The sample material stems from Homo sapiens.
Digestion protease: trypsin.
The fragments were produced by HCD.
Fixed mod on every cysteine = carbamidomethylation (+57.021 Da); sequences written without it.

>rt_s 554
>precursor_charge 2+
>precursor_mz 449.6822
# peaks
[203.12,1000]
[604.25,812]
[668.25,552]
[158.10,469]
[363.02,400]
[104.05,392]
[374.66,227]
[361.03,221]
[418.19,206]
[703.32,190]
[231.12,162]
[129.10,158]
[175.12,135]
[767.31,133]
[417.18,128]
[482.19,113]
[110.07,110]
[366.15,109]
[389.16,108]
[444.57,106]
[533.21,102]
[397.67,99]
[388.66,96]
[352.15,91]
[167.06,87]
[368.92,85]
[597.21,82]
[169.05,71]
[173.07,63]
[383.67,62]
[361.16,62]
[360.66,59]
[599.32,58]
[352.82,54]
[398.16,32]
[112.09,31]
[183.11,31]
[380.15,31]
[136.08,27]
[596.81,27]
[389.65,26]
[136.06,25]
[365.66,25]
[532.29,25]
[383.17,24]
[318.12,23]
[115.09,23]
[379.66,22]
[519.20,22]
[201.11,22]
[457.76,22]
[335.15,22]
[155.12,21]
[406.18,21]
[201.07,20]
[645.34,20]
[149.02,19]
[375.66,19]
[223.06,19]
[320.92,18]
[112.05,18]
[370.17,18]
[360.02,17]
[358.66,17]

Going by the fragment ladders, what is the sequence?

For precursor m/z 449.6822 and charge 2+: neutral mass 897.350 Da.

Starting from water plus a proton (19.018), the y series reads from the C-terminus:
y1 175.12: +156.10 = R
y2 335.15: +160.03 = C(+57.02)
y3 482.19: +147.04 = M(+15.99)
y4 597.21: +115.02 = D
y5 668.25: +71.04 = A
y6 767.31: +99.06 = V
MH+ exceeds the last y ion by 131.05, corresponding to M

b series, read from the N-terminus, beginning at a proton (1.007):
b2 231.12: +230.11 = perhaps M + V (order unknown)
b 417.18: +186.06 = perhaps W, or A + D, or E + G (order unknown)
Mass difference, last b ion to MH+ minus H2O: 463.17 = an unresolved gap

Result: MVADM[Oxidation]CR, 897.351 Da (calculated).

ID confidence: high, 99%
Interpreted peaks: 104.05 imm. M, 112.09 imm. R-17, 175.12 y1, 203.12 a2, 231.12 b2, 318.12 y2-17, 335.15 y2, 417.18 b4, 418.19 y3-64, 482.19 y3, 533.21 y4-64, 597.21 y4, 604.25 y5-64, 668.25 y5, 703.32 y6-64, 767.31 y6